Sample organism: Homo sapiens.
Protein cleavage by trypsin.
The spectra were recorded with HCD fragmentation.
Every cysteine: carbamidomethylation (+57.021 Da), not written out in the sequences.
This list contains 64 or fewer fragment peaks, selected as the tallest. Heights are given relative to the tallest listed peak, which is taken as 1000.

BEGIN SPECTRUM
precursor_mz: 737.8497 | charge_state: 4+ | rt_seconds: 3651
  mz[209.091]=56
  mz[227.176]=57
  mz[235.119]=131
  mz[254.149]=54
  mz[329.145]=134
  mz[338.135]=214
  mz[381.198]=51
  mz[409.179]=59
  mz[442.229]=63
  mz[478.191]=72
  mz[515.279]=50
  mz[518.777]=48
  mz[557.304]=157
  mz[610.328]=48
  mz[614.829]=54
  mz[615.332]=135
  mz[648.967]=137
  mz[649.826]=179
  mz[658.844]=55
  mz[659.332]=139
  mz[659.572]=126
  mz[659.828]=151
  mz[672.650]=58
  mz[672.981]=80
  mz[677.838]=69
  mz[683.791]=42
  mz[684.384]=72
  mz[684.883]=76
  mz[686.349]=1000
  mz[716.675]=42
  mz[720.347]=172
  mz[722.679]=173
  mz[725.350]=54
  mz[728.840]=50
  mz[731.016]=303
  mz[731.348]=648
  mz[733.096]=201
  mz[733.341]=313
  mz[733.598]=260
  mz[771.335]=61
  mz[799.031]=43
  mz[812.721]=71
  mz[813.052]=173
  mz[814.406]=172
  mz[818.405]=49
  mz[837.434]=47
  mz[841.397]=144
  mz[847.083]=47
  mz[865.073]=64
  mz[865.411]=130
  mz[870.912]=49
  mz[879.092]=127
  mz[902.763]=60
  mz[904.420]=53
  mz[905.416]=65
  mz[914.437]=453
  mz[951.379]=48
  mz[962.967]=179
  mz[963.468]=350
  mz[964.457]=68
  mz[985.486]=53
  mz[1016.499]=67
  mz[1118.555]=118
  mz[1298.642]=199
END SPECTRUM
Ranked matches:
1. QPEASFEPHPSVTPTGYHAPMEPPTSR selected as M+1 - 90%
Calculated mass: 2946.3607 Da | Share of listed intensity explained: 46% | Protein match: Atrophin-1 (ATN1, P54259) | Protein's organism: Homo sapiens | Observed mass: 2947.370 Da (M+1 peak) | Residues whose order the peaks leave open: Q1-E3, S5-E7, P8-H9, P10-S11, V12-H18, P20-M21, P23-R27
Labelled peaks:
* 209.091 = b2-NH3+
* 338.135 = b3-NH3+
* 409.179 = b4-NH3+
* 557.304 = y5+
* 686.349 = y6+
* 720.347 = y20+++
* 733.096 = precursor-H2O++++
* 733.341 = precursor-NH3++++
* 733.598 = precursor-NH3++++ isotope
* 771.335 = b7-H2O+
* 841.397 = y23+++
* 865.073 = y24+++
* 865.411 = y24+++ isotope
* 870.912 = y16++
* 904.420 = b17-H2O++
* 905.416 = y17-H2O++
* 914.437 = y8+
* 962.967 = y18++
* 963.468 = y18++ isotope
* 985.486 = y9+